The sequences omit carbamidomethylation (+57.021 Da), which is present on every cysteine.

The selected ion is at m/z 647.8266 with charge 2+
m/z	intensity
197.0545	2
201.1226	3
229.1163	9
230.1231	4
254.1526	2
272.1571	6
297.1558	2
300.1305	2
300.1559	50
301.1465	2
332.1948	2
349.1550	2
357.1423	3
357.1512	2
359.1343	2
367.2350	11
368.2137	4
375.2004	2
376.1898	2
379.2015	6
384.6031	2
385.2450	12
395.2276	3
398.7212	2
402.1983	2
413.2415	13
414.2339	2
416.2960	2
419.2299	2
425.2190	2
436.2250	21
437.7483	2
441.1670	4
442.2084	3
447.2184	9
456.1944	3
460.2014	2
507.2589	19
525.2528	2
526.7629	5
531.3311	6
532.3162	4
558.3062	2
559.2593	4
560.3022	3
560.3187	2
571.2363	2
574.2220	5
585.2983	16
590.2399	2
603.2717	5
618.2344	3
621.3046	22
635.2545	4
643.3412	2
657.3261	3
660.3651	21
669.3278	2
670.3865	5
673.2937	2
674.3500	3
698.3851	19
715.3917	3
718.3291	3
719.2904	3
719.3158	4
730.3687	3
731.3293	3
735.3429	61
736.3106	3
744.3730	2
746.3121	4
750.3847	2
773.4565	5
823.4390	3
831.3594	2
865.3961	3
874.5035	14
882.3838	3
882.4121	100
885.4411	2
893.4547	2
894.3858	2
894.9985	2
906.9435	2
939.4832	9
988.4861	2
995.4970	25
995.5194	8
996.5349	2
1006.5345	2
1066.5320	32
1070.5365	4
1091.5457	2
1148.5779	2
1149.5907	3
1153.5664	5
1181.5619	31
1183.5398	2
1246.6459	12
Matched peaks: y3 379.2015; y4 436.2250; y5 507.2589; y6 621.3046; y7 735.3429; y8 882.4121; y9 995.4970; y10 1066.5320; y11 1181.5619; b2 229.1163; b3 300.1559; b4 413.2415; b5 560.3022; b6 674.3500; y7-17 718.3291; y8-17 865.3961; y10-17^2 525.2528; b4-18 395.2276; b6-17 657.3261; a2 201.1226; a3 272.1571; a4 385.2450; a5 532.3162; int. NNA 300.1305; int. ALF 332.1948; int. NNAG 357.1512; int. LFN 375.2004
Top candidate: IDALFNNAGMTK
Reliability: very strong
PTMs: none | Monoisotopic mass: 1293.6387 Da | Intensity explained: 59% | Bond coverage: 9 of 11 | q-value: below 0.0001 | Protein match: D-xylose 1-dehydrogenase (CCNA_02738, A0A0H3C9W0) | Order not shown by the fragments: M10-K12
Another precursor seems to contribute: LREGELPGSMTLEDLKR/3 at m/z 648.68, with y3 416.2960; b5 585.2983; y5 660.3651; b6 698.3851; y7 874.5035; b9 939.4832; y10 1149.5907; y11 1246.6459

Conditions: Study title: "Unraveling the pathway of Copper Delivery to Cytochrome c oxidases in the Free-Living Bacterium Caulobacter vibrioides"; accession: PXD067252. The sample material stems from Caulobacter vibrioides NA1000. Conditions of this sample: strain: NA1000; material: whole cells. Proteolytic enzyme: trypsin. Data acquired on timsTOF Pro.